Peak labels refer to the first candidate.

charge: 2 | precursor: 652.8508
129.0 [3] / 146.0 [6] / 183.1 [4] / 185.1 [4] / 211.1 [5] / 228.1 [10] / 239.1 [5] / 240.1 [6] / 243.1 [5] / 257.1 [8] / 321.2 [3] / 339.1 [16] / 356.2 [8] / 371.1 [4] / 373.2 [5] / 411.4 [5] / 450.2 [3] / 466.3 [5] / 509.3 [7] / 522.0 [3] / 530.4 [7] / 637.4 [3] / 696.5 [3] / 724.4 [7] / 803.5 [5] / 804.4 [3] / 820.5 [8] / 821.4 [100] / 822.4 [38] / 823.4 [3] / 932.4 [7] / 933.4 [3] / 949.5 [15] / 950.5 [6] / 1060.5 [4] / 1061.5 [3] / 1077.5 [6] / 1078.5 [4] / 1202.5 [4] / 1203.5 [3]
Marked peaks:
y1 +R(+10)	185.1
y5	509.3
y6 +Q	637.4
y7 +S	724.4
y8 +P	821.4
y8++	411.4
y9 +Q	949.5
y10 +Q	1077.5
b2 +LN	228.1
b3 +Q	356.2
y3-H2O	321.2
y8-H2O	803.5
y9-NH3	932.4
y10-NH3	1060.5
b2-NH3	211.1
b3-NH3 or y3	339.1
y8 M+1	822.4
y9-NH3 M+1	933.4
y9 M+1	950.5
y10-NH3 M+1	1061.5
y10 M+1	1078.5
Sequence: LNQQPSQGLGPR(+10)
Probability: 0.99
PTMs: a heavy SILAC label on R12
Formula: C48[13C]6H91N15[15N]4O18
Share of listed intensity explained: 75%
Protein's organism: Homo sapiens
Precursor neutral mass: 1303.687 Da
Stretches of unproven order: L1-N2, G8-P11

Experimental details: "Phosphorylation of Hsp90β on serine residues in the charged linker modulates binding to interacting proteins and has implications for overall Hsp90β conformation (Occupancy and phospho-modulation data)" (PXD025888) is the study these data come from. Species of origin: Homo sapiens. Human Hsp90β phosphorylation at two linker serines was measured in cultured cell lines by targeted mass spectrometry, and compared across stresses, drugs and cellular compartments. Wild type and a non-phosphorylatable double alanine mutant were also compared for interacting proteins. The instrument was Orbitrap Fusion. Expect fragment mass errors of up to 0.5 m/z.